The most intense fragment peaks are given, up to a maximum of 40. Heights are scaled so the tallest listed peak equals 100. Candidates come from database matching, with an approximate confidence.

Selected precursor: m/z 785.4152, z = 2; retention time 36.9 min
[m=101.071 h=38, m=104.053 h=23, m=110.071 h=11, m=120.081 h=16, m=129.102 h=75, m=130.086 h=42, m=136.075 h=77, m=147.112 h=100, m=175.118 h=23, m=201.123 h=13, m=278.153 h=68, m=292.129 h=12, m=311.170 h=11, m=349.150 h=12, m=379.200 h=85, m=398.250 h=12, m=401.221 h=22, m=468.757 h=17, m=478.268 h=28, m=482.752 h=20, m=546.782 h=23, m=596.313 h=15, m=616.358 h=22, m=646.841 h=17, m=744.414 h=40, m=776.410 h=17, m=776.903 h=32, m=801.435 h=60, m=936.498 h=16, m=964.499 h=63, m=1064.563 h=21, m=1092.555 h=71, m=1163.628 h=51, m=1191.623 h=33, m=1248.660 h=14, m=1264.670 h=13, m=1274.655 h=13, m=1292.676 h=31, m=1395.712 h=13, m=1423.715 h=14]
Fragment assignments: 147.112: y1 +K, 278.153: y2 +M, 379.200: y3 +T, 478.268: y4 +V, 398.250: b3 +RLQ, 616.358: b5 +AF, 744.414: b6 +Q, 801.435: b7 +G, 401.221: b7 2+, 964.499: b8 +Y, 482.752: b8 2+, 1092.555: b9 +Q, 546.782: b9 2+, 1191.623: b10 +V, 596.313: b10 2+, 1292.676: b11 +T, 646.841: b11 2+, 1423.715: b12 +M, 129.102: y1-H2O, 130.086: y1-NH3, 1395.712: y12-H2O, 1274.655: b11-H2O, 936.498: a8, 1064.563: a9, 1163.628: a10, 1264.670: a11, 776.410: parent-H2O 2+, 776.903: parent-NH3 2+, 201.123: VT internal, 292.129: YQ internal, 349.150: QGY internal, 101.071: Imm-Q, 104.053: Imm-M, 120.081: Imm-F, 136.075: Imm-Y
Interpretation: RLQAFQGYQVTMK
Estimated confidence: almost certain
Other candidates: none in contention
Mods: none; Chemical formula: C70H112N20O19S; Calculated monoisotopic mass: 1568.8133 Da; Precursor error: +1.6 ppm; Intensity explained: 94%; Bonds covered: 9 of 12; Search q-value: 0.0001; Protein: Ornithine transcarbamylase, mitochondrial (Otc, P11725); Protein's organism: Mus musculus

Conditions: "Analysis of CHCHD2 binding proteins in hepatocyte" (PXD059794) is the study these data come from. The biological source of the sample is Mus musculus. Sample details: material: primary hepatocytes; genotype: overexpression of human CHCHD2 (adenovirus); extract: co-immunoprecipitation eluate. Protease for the digest: trypsin. Which instrument? Q Exactive HF.